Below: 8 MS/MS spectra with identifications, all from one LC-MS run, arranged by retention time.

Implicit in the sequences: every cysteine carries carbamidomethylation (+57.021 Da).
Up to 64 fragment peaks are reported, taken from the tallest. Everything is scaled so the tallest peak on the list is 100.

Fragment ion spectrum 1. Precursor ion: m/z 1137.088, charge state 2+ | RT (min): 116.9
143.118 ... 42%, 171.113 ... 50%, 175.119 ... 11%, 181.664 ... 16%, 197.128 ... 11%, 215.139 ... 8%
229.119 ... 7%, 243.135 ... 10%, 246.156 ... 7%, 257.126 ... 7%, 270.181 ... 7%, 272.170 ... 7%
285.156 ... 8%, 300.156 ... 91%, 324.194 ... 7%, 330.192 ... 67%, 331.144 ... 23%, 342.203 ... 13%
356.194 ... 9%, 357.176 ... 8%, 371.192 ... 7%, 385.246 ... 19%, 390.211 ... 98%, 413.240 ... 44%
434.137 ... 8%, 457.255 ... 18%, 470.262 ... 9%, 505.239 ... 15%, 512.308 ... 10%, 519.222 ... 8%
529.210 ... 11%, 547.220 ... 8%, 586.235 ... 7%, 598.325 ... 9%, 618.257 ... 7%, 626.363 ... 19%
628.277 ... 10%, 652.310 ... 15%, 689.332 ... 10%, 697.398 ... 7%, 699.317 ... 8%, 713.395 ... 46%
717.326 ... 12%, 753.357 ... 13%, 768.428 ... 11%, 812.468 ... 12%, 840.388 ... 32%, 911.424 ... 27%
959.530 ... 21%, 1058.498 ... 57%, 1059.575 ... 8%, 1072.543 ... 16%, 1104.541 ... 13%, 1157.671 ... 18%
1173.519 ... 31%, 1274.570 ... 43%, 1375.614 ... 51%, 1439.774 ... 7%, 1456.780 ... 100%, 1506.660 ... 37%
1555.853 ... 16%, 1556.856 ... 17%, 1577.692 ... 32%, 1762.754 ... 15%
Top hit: VASECGIVPSDVVFVSPGSLPR at M+1 (high, 98%)
Peak identities:
143.118 ... 42% <a2>, 171.113 ... 50% <b2>, 175.119 ... 11% <y1>, 181.664 ... 16% <?>, 197.128 ... 11% <?>, 215.139 ... 8% <?>
229.119 ... 7% <?>, 243.135 ... 10% <?>, 246.156 ... 7% <?>, 257.126 ... 7% <?>, 270.181 ... 7% <internal GIV>, 272.170 ... 7% <y2>
285.156 ... 8% <?>, 300.156 ... 91% <?>, 324.194 ... 7% <?>, 330.192 ... 67% <?>, 331.144 ... 23% <internal CGI>, 342.203 ... 13% <?>
356.194 ... 9% <?>, 357.176 ... 8% <?>, 371.192 ... 7% <?>, 385.246 ... 19% <?>, 390.211 ... 98% <?>, 413.240 ... 44% <?>
434.137 ... 8% <internal SECG>, 457.255 ... 18% <?>, 470.262 ... 9% <?>, 505.239 ... 15% <?>, 512.308 ... 10% <?>, 519.222 ... 8% <a5>
529.210 ... 11% <b5-H2O>, 547.220 ... 8% <b5>, 586.235 ... 7% <b6-H2O>, 598.325 ... 9% <?>, 618.257 ... 7% <?>, 626.363 ... 19% <y6>
628.277 ... 10% <?>, 652.310 ... 15% <?>, 689.332 ... 10% <a7>, 697.398 ... 7% <?>, 699.317 ... 8% <b7-H2O>, 713.395 ... 46% <y7>
717.326 ... 12% <b7>, 753.357 ... 13% <?>, 768.428 ... 11% <?>, 812.468 ... 12% <y8>, 840.388 ... 32% <?>, 911.424 ... 27% <?>
959.530 ... 21% <y9>, 1058.498 ... 57% <?>, 1059.575 ... 8% <?>, 1072.543 ... 16% <?>, 1104.541 ... 13% <?>, 1157.671 ... 18% <y11>
1173.519 ... 31% <?>, 1274.570 ... 43% <?>, 1375.614 ... 51% <?>, 1439.774 ... 7% <?>, 1456.780 ... 100% <y14>, 1506.660 ... 37% <?>
1555.853 ... 16% <y15>, 1556.856 ... 17% <y15 isotope>, 1577.692 ... 32% <?>, 1762.754 ... 15% <?>

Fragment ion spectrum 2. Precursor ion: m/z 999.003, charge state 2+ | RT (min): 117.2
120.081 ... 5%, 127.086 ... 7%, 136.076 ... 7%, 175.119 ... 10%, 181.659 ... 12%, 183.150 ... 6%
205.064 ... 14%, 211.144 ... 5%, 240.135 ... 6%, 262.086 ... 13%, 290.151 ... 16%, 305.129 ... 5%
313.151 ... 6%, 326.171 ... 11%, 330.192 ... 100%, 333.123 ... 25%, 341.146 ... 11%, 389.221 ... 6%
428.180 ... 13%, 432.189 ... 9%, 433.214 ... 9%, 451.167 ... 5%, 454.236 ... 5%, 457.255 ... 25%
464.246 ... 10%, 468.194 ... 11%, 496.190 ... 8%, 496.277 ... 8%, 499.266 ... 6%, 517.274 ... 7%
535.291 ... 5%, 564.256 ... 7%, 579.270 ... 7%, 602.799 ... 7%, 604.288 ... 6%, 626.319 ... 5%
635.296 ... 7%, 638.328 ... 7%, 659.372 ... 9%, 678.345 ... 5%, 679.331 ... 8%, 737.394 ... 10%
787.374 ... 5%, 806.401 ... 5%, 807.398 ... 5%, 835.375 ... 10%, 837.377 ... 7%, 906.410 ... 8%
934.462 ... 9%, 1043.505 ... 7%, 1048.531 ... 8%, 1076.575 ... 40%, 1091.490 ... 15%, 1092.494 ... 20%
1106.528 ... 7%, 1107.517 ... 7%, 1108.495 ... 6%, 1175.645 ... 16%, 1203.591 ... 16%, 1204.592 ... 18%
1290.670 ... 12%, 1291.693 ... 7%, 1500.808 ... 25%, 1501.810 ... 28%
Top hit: M(+15.99)GGAYPLDVPLEVSVGYGR at M+1 (high, 99%)
Peak identities:
120.081 ... 5% <?>, 127.086 ... 7% <?>, 136.076 ... 7% <immonium Y>, 175.119 ... 10% <y1>, 181.659 ... 12% <?>, 183.150 ... 6% <?>
205.064 ... 14% <b2>, 211.144 ... 5% <?>, 240.135 ... 6% <?>, 262.086 ... 13% <b3>, 290.151 ... 16% <?>, 305.129 ... 5% <a4>
313.151 ... 6% <?>, 326.171 ... 11% <internal PLD>, 330.192 ... 100% <?>, 333.123 ... 25% <b4>, 341.146 ... 11% <?>, 389.221 ... 6% <?>
428.180 ... 13% <?>, 432.189 ... 9% <b5-CH4SO>, 433.214 ... 9% <?>, 451.167 ... 5% <?>, 454.236 ... 5% <?>, 457.255 ... 25% <?>
464.246 ... 10% <?>, 468.194 ... 11% <a5>, 496.190 ... 8% <b5>, 496.277 ... 8% <?>, 499.266 ... 6% <?>, 517.274 ... 7% <?>
535.291 ... 5% <?>, 564.256 ... 7% <?>, 579.270 ... 7% <?>, 602.799 ... 7% <?>, 604.288 ... 6% <?>, 626.319 ... 5% <?>
635.296 ... 7% <?>, 638.328 ... 7% <y6>, 659.372 ... 9% <?>, 678.345 ... 5% <?>, 679.331 ... 8% <?>, 737.394 ... 10% <y7>
787.374 ... 5% <?>, 806.401 ... 5% <?>, 807.398 ... 5% <?>, 835.375 ... 10% <?>, 837.377 ... 7% <?>, 906.410 ... 8% <?>
934.462 ... 9% <?>, 1043.505 ... 7% <?>, 1048.531 ... 8% <?>, 1076.575 ... 40% <y10>, 1091.490 ... 15% <?>, 1092.494 ... 20% <?>
1106.528 ... 7% <?>, 1107.517 ... 7% <?>, 1108.495 ... 6% <?>, 1175.645 ... 16% <y11>, 1203.591 ... 16% <?>, 1204.592 ... 18% <?>
1290.670 ... 12% <y12>, 1291.693 ... 7% <?>, 1500.808 ... 25% <y14>, 1501.810 ... 28% <y14 isotope>

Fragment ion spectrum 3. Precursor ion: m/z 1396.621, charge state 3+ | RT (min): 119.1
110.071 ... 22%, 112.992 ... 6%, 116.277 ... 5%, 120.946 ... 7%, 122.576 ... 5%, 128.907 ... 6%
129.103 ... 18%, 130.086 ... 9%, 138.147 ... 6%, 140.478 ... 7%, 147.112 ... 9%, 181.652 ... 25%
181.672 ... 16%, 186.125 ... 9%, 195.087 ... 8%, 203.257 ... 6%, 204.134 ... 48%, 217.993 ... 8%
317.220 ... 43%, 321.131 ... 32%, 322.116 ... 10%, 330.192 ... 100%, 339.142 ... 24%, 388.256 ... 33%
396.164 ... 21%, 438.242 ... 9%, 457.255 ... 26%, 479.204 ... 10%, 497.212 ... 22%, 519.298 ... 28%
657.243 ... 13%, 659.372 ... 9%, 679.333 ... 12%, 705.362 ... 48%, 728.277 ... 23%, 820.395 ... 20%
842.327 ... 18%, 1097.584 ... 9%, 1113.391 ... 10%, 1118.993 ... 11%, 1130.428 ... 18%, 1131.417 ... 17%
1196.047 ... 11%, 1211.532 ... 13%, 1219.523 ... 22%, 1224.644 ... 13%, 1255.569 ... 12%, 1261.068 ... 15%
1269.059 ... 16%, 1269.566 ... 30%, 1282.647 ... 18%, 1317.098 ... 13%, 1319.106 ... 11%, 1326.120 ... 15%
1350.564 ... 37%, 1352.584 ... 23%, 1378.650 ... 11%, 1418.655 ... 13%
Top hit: SNHGTCANQCPIVDAGDRVEAGQVIADGPCTDDGEMALGK at M+2 (fairly high, 85%) / anything else (very low, 15%)
Peak identities:
110.071 ... 22% <immonium H>, 112.992 ... 6% <?>, 116.277 ... 5% <?>, 120.946 ... 7% <?>, 122.576 ... 5% <?>, 128.907 ... 6% <?>
129.103 ... 18% <y1-H2O>, 130.086 ... 9% <y1-NH3>, 138.147 ... 6% <?>, 140.478 ... 7% <?>, 147.112 ... 9% <y1>, 181.652 ... 25% <?>
181.672 ... 16% <?>, 186.125 ... 9% <y2-H2O>, 195.087 ... 8% <internal HG>, 203.257 ... 6% <?>, 204.134 ... 48% <y2>, 217.993 ... 8% <?>
317.220 ... 43% <y3>, 321.131 ... 32% <b3-H2O>, 322.116 ... 10% <b3-NH3>, 330.192 ... 100% <?>, 339.142 ... 24% <b3>, 388.256 ... 33% <y4>
396.164 ... 21% <b4>, 438.242 ... 9% <?>, 457.255 ... 26% <?>, 479.204 ... 10% <b5-H2O>, 497.212 ... 22% <b5>, 519.298 ... 28% <y5>
657.243 ... 13% <b6>, 659.372 ... 9% <?>, 679.333 ... 12% <?>, 705.362 ... 48% <y7>, 728.277 ... 23% <b7>, 820.395 ... 20% <y8>
842.327 ... 18% <b8>, 1097.584 ... 9% <?>, 1113.391 ... 10% <b10-NH3>, 1118.993 ... 11% <?>, 1130.428 ... 18% <b10>, 1131.417 ... 17% <?>
1196.047 ... 11% <?>, 1211.532 ... 13% <?>, 1219.523 ... 22% <b23++>, 1224.644 ... 13% <?>, 1255.569 ... 12% <?>, 1261.068 ... 15% <?>
1269.059 ... 16% <b24++>, 1269.566 ... 30% <b24++ isotope>, 1282.647 ... 18% <?>, 1317.098 ... 13% <b25-NH3++>, 1319.106 ... 11% <?>, 1326.120 ... 15% <?>
1350.564 ... 37% <y13>, 1352.584 ... 23% <?>, 1378.650 ... 11% <?>, 1418.655 ... 13% <b27++>

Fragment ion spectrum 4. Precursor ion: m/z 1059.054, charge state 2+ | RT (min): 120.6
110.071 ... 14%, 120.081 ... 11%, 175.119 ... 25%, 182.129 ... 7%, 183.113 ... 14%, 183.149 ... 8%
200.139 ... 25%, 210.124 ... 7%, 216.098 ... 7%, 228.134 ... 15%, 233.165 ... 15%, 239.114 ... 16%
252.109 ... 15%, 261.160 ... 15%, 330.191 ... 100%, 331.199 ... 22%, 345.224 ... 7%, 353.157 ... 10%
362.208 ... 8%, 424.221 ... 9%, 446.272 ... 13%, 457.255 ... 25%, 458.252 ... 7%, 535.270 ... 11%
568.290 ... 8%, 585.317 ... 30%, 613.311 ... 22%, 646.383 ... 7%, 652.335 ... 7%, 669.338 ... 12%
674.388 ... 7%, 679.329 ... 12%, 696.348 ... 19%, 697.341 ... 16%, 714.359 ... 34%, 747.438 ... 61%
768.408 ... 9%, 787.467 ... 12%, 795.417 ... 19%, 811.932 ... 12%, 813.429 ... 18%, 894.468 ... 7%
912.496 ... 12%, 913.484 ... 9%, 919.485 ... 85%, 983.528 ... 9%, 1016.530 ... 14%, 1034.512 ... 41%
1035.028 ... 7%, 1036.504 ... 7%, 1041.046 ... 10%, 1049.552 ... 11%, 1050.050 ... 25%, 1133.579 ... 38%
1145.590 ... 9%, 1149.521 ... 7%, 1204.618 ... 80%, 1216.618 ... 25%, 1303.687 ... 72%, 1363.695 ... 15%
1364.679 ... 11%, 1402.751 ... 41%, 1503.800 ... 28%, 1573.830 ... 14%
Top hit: FLTNHTVVAVDGDTTVTGLR at M+1 (high, 99%)
Peak identities:
110.071 ... 14% <immonium H>, 120.081 ... 11% <immonium F>, 175.119 ... 25% <y1>, 182.129 ... 7% <?>, 183.113 ... 14% <?>, 183.149 ... 8% <?>
200.139 ... 25% <?>, 210.124 ... 7% <?>, 216.098 ... 7% <internal TN>, 228.134 ... 15% <?>, 233.165 ... 15% <a2>, 239.114 ... 16% <internal HT>
252.109 ... 15% <internal NH>, 261.160 ... 15% <b2>, 330.191 ... 100% <?>, 331.199 ... 22% <?>, 345.224 ... 7% <y3>, 353.157 ... 10% <internal TNH>
362.208 ... 8% <b3>, 424.221 ... 9% <?>, 446.272 ... 13% <y4>, 457.255 ... 25% <?>, 458.252 ... 7% <?>, 535.270 ... 11% <?>
568.290 ... 8% <?>, 585.317 ... 30% <a5>, 613.311 ... 22% <b5>, 646.383 ... 7% <y6>, 652.335 ... 7% <?>, 669.338 ... 12% <?>
674.388 ... 7% <?>, 679.329 ... 12% <?>, 696.348 ... 19% <b6-H2O>, 697.341 ... 16% <?>, 714.359 ... 34% <b6>, 747.438 ... 61% <y7>
768.408 ... 9% <?>, 787.467 ... 12% <?>, 795.417 ... 19% <b7-H2O>, 811.932 ... 12% <y16-H2O++>, 813.429 ... 18% <b7>, 894.468 ... 7% <?>
912.496 ... 12% <b8>, 913.484 ... 9% <?>, 919.485 ... 85% <y9>, 983.528 ... 9% <b9>, 1016.530 ... 14% <?>, 1034.512 ... 41% <y10>
1035.028 ... 7% <?>, 1036.504 ... 7% <?>, 1041.046 ... 10% <?>, 1049.552 ... 11% <parent-H2O++>, 1050.050 ... 25% <parent-NH3++>, 1133.579 ... 38% <y11>
1145.590 ... 9% <?>, 1149.521 ... 7% <?>, 1204.618 ... 80% <y12>, 1216.618 ... 25% <?>, 1303.687 ... 72% <y13>, 1363.695 ... 15% <?>
1364.679 ... 11% <?>, 1402.751 ... 41% <y14>, 1503.800 ... 28% <y15>, 1573.830 ... 14% <?>

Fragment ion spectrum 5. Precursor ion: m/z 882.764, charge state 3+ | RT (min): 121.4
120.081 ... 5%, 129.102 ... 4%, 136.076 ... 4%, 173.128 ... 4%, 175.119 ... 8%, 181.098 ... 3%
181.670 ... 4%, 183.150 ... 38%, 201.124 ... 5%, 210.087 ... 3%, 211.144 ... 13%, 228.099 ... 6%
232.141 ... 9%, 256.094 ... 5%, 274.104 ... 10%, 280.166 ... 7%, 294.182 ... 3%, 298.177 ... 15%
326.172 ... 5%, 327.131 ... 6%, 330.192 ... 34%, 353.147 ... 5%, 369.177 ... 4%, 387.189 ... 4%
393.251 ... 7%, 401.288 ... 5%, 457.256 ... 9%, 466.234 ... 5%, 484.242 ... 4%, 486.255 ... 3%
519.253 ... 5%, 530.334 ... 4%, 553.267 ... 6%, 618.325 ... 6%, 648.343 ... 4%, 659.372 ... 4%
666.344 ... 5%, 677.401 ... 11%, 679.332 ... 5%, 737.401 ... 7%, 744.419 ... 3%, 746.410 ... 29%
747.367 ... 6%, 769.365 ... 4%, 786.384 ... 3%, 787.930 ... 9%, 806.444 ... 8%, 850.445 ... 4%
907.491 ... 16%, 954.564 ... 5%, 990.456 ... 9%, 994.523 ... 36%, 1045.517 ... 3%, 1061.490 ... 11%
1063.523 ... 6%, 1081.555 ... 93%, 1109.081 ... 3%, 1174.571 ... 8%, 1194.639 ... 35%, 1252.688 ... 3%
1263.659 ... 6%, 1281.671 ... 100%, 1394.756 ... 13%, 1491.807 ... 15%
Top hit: ADSLVNWCPGLGTVLANEEVTADGR at M+2 (fairly high, 90%)
Peak identities:
120.081 ... 5% <?>, 129.102 ... 4% <?>, 136.076 ... 4% <?>, 173.128 ... 4% <?>, 175.119 ... 8% <y1>, 181.098 ... 3% <?>
181.670 ... 4% <?>, 183.150 ... 38% <?>, 201.124 ... 5% <?>, 210.087 ... 3% <?>, 211.144 ... 13% <?>, 228.099 ... 6% <?>
232.141 ... 9% <y2>, 256.094 ... 5% <b3-H2O>, 274.104 ... 10% <b3>, 280.166 ... 7% <?>, 294.182 ... 3% <?>, 298.177 ... 15% <?>
326.172 ... 5% <?>, 327.131 ... 6% <?>, 330.192 ... 34% <?>, 353.147 ... 5% <?>, 369.177 ... 4% <b4-H2O>, 387.189 ... 4% <b4>
393.251 ... 7% <?>, 401.288 ... 5% <?>, 457.256 ... 9% <?>, 466.234 ... 5% <?>, 484.242 ... 4% <?>, 486.255 ... 3% <b5>
519.253 ... 5% <y5>, 530.334 ... 4% <?>, 553.267 ... 6% <?>, 618.325 ... 6% <y6>, 648.343 ... 4% <?>, 659.372 ... 4% <?>
666.344 ... 5% <?>, 677.401 ... 11% <?>, 679.332 ... 5% <y13-NH3++>, 737.401 ... 7% <?>, 744.419 ... 3% <?>, 746.410 ... 29% <?>
747.367 ... 6% <y7>, 769.365 ... 4% <?>, 786.384 ... 3% <b7>, 787.930 ... 9% <?>, 806.444 ... 8% <?>, 850.445 ... 4% <?>
907.491 ... 16% <?>, 954.564 ... 5% <?>, 990.456 ... 9% <y9>, 994.523 ... 36% <?>, 1045.517 ... 3% <?>, 1061.490 ... 11% <y10>
1063.523 ... 6% <?>, 1081.555 ... 93% <?>, 1109.081 ... 3% <?>, 1174.571 ... 8% <y11>, 1194.639 ... 35% <?>, 1252.688 ... 3% <?>
1263.659 ... 6% <?>, 1281.671 ... 100% <?>, 1394.756 ... 13% <?>, 1491.807 ... 15% <?>

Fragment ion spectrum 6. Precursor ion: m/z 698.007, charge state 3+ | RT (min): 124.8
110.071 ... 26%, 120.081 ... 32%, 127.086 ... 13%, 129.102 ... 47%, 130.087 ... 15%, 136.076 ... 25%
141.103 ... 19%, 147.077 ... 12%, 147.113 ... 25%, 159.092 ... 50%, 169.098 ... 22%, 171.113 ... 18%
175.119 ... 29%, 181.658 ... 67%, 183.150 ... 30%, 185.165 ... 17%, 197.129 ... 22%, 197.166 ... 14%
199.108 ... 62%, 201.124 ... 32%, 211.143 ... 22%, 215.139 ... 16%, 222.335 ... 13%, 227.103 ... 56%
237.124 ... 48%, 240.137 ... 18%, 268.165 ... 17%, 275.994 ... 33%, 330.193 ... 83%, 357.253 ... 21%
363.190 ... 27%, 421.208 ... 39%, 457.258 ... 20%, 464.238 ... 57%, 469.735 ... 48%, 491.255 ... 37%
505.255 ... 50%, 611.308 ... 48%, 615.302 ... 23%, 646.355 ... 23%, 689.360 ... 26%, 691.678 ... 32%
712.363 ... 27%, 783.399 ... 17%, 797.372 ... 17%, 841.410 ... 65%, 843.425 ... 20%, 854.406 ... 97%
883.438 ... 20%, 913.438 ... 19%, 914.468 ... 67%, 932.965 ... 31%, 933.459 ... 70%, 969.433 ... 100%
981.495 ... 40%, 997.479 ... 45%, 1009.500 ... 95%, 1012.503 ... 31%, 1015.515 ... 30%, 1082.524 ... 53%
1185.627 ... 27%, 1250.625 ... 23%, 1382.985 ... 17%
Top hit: PEVTREEPAIDGWFTTDK at M+1 (high, 99%)
Peak identities:
110.071 ... 26% <?>, 120.081 ... 32% <immonium F>, 127.086 ... 13% <?>, 129.102 ... 47% <y1-H2O>, 130.087 ... 15% <y1-NH3>, 136.076 ... 25% <?>
141.103 ... 19% <internal PA-CO>, 147.077 ... 12% <?>, 147.113 ... 25% <y1>, 159.092 ... 50% <immonium W>, 169.098 ... 22% <internal PA>, 171.113 ... 18% <?>
175.119 ... 29% <?>, 181.658 ... 67% <?>, 183.150 ... 30% <?>, 185.165 ... 17% <?>, 197.129 ... 22% <?>, 197.166 ... 14% <?>
199.108 ... 62% <a2>, 201.124 ... 32% <internal VT>, 211.143 ... 22% <?>, 215.139 ... 16% <?>, 222.335 ... 13% <?>, 227.103 ... 56% <b2>
237.124 ... 48% <?>, 240.137 ... 18% <?>, 268.165 ... 17% <?>, 275.994 ... 33% <?>, 330.193 ... 83% <?>, 357.253 ... 21% <?>
363.190 ... 27% <y3>, 421.208 ... 39% <b7++>, 457.258 ... 20% <?>, 464.238 ... 57% <y4>, 469.735 ... 48% <b8++>, 491.255 ... 37% <?>
505.255 ... 50% <b9++>, 611.308 ... 48% <y5>, 615.302 ... 23% <?>, 646.355 ... 23% <?>, 689.360 ... 26% <?>, 691.678 ... 32% <parent-H2O+++>
712.363 ... 27% <b6>, 783.399 ... 17% <?>, 797.372 ... 17% <y6>, 841.410 ... 65% <b7>, 843.425 ... 20% <?>, 854.406 ... 97% <y7>
883.438 ... 20% <y15++>, 913.438 ... 19% <?>, 914.468 ... 67% <?>, 932.965 ... 31% <y16++>, 933.459 ... 70% <y16++ isotope>, 969.433 ... 100% <y8>
981.495 ... 40% <?>, 997.479 ... 45% <y17++>, 1009.500 ... 95% <b9>, 1012.503 ... 31% <?>, 1015.515 ... 30% <?>, 1082.524 ... 53% <y9>
1185.627 ... 27% <?>, 1250.625 ... 23% <y11>, 1382.985 ... 17% <?>

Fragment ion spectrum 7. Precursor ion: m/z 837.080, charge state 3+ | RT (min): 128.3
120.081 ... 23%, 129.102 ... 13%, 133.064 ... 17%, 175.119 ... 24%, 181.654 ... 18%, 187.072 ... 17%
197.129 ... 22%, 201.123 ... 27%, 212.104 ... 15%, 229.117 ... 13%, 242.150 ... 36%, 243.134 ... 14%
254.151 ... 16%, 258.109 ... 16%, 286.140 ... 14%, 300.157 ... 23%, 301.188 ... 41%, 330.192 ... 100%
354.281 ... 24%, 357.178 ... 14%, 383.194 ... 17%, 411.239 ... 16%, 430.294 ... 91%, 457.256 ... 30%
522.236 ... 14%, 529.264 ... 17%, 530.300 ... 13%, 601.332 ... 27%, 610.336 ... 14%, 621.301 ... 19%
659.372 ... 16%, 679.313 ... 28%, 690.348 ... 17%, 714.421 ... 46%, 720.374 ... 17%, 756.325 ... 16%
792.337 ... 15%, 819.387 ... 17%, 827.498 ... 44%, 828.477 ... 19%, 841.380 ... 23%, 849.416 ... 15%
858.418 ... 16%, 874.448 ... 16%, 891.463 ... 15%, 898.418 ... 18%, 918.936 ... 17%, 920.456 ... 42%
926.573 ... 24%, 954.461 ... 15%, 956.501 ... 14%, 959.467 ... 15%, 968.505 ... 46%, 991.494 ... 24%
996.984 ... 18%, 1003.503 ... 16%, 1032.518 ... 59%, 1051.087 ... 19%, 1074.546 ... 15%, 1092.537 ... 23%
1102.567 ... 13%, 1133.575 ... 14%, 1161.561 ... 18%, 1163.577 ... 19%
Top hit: DLTAAANQTSAAMVATAAEVVSMER at M+1 (fairly high, 85%) / anything else (very low, 15%)
Peak identities:
120.081 ... 23% <?>, 129.102 ... 13% <?>, 133.064 ... 17% <?>, 175.119 ... 24% <y1>, 181.654 ... 18% <?>, 187.072 ... 17% <?>
197.129 ... 22% <?>, 201.123 ... 27% <a2>, 212.104 ... 15% <?>, 229.117 ... 13% <b2>, 242.150 ... 36% <?>, 243.134 ... 14% <?>
254.151 ... 16% <?>, 258.109 ... 16% <?>, 286.140 ... 14% <?>, 300.157 ... 23% <?>, 301.188 ... 41% <?>, 330.192 ... 100% <?>
354.281 ... 24% <?>, 357.178 ... 14% <?>, 383.194 ... 17% <b4-H2O>, 411.239 ... 16% <?>, 430.294 ... 91% <?>, 457.256 ... 30% <?>
522.236 ... 14% <y4>, 529.264 ... 17% <?>, 530.300 ... 13% <?>, 601.332 ... 27% <?>, 610.336 ... 14% <?>, 621.301 ... 19% <y5>
659.372 ... 16% <?>, 679.313 ... 28% <?>, 690.348 ... 17% <?>, 714.421 ... 46% <?>, 720.374 ... 17% <y6>, 756.325 ... 16% <?>
792.337 ... 15% <?>, 819.387 ... 17% <?>, 827.498 ... 44% <?>, 828.477 ... 19% <?>, 841.380 ... 23% <?>, 849.416 ... 15% <y7>
858.418 ... 16% <?>, 874.448 ... 16% <?>, 891.463 ... 15% <?>, 898.418 ... 18% <?>, 918.936 ... 17% <?>, 920.456 ... 42% <y8>
926.573 ... 24% <?>, 954.461 ... 15% <?>, 956.501 ... 14% <?>, 959.467 ... 15% <?>, 968.505 ... 46% <?>, 991.494 ... 24% <y9>
996.984 ... 18% <?>, 1003.503 ... 16% <?>, 1032.518 ... 59% <?>, 1051.087 ... 19% <?>, 1074.546 ... 15% <?>, 1092.537 ... 23% <y10>
1102.567 ... 13% <?>, 1133.575 ... 14% <?>, 1161.561 ... 18% <?>, 1163.577 ... 19% <y11>

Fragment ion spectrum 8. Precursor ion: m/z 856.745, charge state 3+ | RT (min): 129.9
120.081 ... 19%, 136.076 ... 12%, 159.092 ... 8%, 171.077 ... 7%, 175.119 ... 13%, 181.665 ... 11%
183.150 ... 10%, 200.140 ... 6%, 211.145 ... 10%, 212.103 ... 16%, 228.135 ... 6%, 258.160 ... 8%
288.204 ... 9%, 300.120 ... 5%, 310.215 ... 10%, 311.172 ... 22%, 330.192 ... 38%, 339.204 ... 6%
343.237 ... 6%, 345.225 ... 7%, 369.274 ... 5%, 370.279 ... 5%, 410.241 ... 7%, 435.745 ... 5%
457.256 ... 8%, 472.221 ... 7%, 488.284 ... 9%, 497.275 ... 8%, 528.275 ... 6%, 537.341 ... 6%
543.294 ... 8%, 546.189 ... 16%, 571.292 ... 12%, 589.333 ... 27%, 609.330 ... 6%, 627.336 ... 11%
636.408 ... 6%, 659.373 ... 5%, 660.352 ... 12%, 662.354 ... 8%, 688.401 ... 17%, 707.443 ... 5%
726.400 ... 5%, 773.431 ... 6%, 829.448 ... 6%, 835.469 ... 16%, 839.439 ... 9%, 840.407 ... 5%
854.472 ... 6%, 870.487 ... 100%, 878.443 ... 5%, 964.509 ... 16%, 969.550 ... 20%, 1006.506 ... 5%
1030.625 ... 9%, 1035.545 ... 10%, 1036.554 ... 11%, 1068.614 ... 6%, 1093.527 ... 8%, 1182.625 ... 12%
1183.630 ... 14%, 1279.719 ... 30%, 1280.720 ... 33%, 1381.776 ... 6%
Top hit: WVEGVPM(+15.99)ADDPTAFAEFVTAERL at M+1 (high, 98%)
Peak identities:
120.081 ... 19% <immonium F>, 136.076 ... 12% <?>, 159.092 ... 8% <immonium W>, 171.077 ... 7% <?>, 175.119 ... 13% <?>, 181.665 ... 11% <?>
183.150 ... 10% <?>, 200.140 ... 6% <?>, 211.145 ... 10% <?>, 212.103 ... 16% <?>, 228.135 ... 6% <?>, 258.160 ... 8% <a2>
288.204 ... 9% <y2>, 300.120 ... 5% <?>, 310.215 ... 10% <?>, 311.172 ... 22% <?>, 330.192 ... 38% <?>, 339.204 ... 6% <?>
343.237 ... 6% <?>, 345.225 ... 7% <?>, 369.274 ... 5% <?>, 370.279 ... 5% <?>, 410.241 ... 7% <?>, 435.745 ... 5% <?>
457.256 ... 8% <?>, 472.221 ... 7% <b4>, 488.284 ... 9% <y4>, 497.275 ... 8% <?>, 528.275 ... 6% <?>, 537.341 ... 6% <?>
543.294 ... 8% <a5>, 546.189 ... 16% <internal PM(+15.99)ADD>, 571.292 ... 12% <b5>, 589.333 ... 27% <y5>, 609.330 ... 6% <?>, 627.336 ... 11% <y11++>
636.408 ... 6% <?>, 659.373 ... 5% <?>, 660.352 ... 12% <?>, 662.354 ... 8% <?>, 688.401 ... 17% <y6>, 707.443 ... 5% <?>
726.400 ... 5% <?>, 773.431 ... 6% <?>, 829.448 ... 6% <?>, 835.469 ... 16% <y7>, 839.439 ... 9% <?>, 840.407 ... 5% <?>
854.472 ... 6% <?>, 870.487 ... 100% <?>, 878.443 ... 5% <?>, 964.509 ... 16% <y8>, 969.550 ... 20% <?>, 1006.506 ... 5% <?>
1030.625 ... 9% <?>, 1035.545 ... 10% <y9>, 1036.554 ... 11% <y9 isotope>, 1068.614 ... 6% <?>, 1093.527 ... 8% <?>, 1182.625 ... 12% <y10>
1183.630 ... 14% <y10 isotope>, 1279.719 ... 30% <?>, 1280.720 ... 33% <?>, 1381.776 ... 6% <?>

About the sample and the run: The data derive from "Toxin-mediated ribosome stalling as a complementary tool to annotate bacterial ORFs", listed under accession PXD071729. Sampled organism(s): Mycobacterium tuberculosis H37Rv. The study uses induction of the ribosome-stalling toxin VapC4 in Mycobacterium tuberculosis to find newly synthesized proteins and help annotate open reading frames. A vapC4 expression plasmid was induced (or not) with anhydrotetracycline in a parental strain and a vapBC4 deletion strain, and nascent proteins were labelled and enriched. Proteins were digested with trypsin. The experiment used Orbitrap Eclipse as its mass spectrometer.